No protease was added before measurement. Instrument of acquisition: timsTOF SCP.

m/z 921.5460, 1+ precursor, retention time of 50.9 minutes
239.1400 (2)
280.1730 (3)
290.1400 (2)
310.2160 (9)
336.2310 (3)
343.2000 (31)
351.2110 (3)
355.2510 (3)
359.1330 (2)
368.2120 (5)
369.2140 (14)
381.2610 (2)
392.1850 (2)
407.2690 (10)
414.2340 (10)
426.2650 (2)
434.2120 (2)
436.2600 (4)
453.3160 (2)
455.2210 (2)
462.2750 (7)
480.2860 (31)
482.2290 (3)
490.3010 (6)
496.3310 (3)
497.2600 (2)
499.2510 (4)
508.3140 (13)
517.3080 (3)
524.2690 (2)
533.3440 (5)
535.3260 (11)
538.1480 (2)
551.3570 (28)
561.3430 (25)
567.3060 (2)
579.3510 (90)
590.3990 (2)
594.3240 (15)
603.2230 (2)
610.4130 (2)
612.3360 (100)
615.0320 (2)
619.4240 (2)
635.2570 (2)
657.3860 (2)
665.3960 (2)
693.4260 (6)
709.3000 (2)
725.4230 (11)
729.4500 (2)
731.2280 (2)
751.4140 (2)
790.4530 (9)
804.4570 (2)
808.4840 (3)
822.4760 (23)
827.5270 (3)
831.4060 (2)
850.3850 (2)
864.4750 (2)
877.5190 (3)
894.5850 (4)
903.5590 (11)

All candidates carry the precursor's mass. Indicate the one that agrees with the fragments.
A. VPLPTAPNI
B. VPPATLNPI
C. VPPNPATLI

Candidate A.

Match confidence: 0.99
Identified fragments: {"343.2000": "y3", "414.2340": "y4", "612.3360": "y6", "725.4230": "y7", "822.4760": "y8", "310.2160": "b3", "407.2690": "b4", "508.3140": "b5", "579.3510": "b6", "790.4530": "b8", "594.3240": "y6-H2O", "804.4570": "y8-H2O", "490.3010": "b5-H2O", "561.3430": "b6-H2O", "551.3570": "a6", "480.2860": "internal-PLPTA"}